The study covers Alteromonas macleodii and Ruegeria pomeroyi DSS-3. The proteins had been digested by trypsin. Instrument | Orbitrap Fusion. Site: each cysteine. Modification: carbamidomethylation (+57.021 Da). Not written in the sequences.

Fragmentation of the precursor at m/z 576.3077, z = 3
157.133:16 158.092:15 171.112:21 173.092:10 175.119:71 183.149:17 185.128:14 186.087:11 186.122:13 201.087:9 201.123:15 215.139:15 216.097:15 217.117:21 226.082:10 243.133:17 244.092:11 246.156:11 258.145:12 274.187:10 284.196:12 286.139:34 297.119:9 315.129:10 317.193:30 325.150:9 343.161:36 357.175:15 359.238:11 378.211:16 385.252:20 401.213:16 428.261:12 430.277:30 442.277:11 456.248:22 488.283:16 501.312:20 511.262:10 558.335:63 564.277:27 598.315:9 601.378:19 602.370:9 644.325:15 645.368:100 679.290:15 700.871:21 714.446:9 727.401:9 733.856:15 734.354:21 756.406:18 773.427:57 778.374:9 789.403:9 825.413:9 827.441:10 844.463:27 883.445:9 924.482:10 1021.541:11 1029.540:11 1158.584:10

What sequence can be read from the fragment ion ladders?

The precursor at m/z 576.3077, charge 3+, has a neutral mass of 1725.901 Da.

y ions read from the C-terminal end; the starting point is water plus a proton (19.018):
y1 175.119: +156.101 = R
y2 246.156: +71.037 = A
y3 317.193: +71.037 = A
y4 430.277: +113.084 = L/I
y5 501.312: +71.035 = A
y6 558.335: +57.023 = G
y7 645.368: +87.033 = S
y8 773.427: +128.059 = Q
y9 844.463: +71.036 = A
y11 1029.540: +185.077 = a gap that could be A + N, or G + Q
y12 1158.584: +129.044 = E
MH+ exceeds the last y ion by 568.32, corresponding to a stretch that the mass alone does not identify

Reading the b ions from the N-terminus, with a proton (1.007) as the start:
b? 286.139: +285.132 = a gap that could be E + R, or V + W
b? 343.161: +57.022 = G
b? 456.248: +113.087 = L/I
b? 883.445: +427.197 = a stretch that the mass alone does not identify

Across the two ladders, b 456.248 to the complement of y 1158.584: 113.08 = L/I

These singly charged ions give only part of the sequence: (285.132 Da)GLLE(185.077 Da)AQSGALAAR. I and L are not distinguished.

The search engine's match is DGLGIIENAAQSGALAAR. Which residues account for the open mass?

The gap of 285.132 is DGL, calculated 285.132.
The gap of 185.077 is NA, calculated 185.080.
Total: 1725.901 Da calculated, 1725.901 Da from the precursor.

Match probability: 99%
Peak labels:
  175.119 y1 +R
  246.156 y2 +A
  317.193 y3 +A
  430.277 y4 +L
  501.312 y5 +A
  558.335 y6 +G
  645.368 y7 +S
  773.427 y8 +Q
  844.463 y9 +A
  1029.540 y11 +NA
  1158.584 y12 +E
  286.139 b3 +DGL
  343.161 b4 +G
  456.248 b5 +I
  883.445 b9
  158.092 y1-NH3
  756.406 y8-NH3
  378.211 y8-H2O 2+
  827.441 y9-NH3
  325.150 b4-H2O
  258.145 a3
  157.133 internal AL-CO
  171.112 internal GL
  185.128 internal AL
  186.087 internal NA
  215.139 internal IE-CO
  216.097 internal QS
  226.082 internal EN-H2O
  243.133 internal IE
  244.092 internal EN
  284.196 internal LGI
  297.119 internal ENA-H2O
  315.129 internal ENA
  357.175 internal IEN
Looks chimeric with: GKPPSQETIAIIEALR (3+, m/z 575.00): b2 186.122, y3 359.238, y4 488.283, y6 714.446, b8 825.413